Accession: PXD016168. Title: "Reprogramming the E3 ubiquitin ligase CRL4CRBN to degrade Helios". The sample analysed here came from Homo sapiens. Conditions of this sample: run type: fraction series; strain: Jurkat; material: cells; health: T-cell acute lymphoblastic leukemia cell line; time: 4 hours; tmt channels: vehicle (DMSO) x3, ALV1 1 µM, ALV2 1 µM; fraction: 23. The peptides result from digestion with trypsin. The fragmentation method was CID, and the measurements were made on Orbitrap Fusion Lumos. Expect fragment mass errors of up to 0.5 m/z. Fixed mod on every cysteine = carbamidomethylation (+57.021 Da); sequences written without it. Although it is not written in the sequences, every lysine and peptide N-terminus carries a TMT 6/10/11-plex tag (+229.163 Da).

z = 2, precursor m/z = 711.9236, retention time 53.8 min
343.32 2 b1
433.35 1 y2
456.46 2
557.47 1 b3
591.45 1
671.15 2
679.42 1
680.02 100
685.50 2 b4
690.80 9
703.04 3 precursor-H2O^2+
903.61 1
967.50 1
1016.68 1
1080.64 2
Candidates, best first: {"LLTQM(ox)SAGK": "very likely, 90%"}
Chemical formula: C56[13C]8H113N13[15N]2O18S
Precursor mass error: +0.6 ppm
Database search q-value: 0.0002
Organism: Homo sapiens
Precursor neutral mass: 1421.833 Da